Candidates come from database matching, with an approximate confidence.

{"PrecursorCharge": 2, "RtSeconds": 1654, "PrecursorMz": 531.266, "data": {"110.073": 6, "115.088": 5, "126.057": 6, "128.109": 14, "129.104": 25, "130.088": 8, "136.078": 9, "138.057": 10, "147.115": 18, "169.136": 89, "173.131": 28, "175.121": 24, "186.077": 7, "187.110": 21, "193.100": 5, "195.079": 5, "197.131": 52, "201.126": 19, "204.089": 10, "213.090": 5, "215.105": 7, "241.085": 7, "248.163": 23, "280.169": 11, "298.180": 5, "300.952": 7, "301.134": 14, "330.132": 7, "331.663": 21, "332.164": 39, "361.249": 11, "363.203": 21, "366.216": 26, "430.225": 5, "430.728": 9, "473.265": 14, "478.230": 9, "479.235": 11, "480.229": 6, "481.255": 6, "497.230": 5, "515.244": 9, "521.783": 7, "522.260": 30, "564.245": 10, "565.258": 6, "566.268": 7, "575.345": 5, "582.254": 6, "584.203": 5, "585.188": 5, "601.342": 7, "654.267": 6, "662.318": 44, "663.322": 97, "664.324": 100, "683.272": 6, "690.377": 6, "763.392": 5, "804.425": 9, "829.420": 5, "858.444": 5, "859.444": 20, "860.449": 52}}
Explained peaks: {"147.12": "y1", "248.16": "y2", "361.25": "y3", "575.35": "y5", "690.38": "y6", "804.43": "y7", "129.10": "y1-H2O", "130.09": "y1-NH3", "241.09": "b2-NH3", "584.20": "b5-H2O", "585.19": "b5-NH3", "683.27": "b6-H2O", "522.26": "precursor-H2O^2"}
Best hit: QENDDVITK
Estimated confidence: 90%
Monoisotopic mass: 1060.5037 Da; Share of listed intensity explained: 15%; Bond coverage: 6 of 8; Neutral mass: 1060.517 Da; Residues whose order the peaks leave open: Q1-E2, D5-V6

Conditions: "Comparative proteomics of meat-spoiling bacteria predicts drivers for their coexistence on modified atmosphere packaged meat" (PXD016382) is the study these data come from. Proteolysis: trypsin. Acquisition: HCD on Q Exactive HF-X.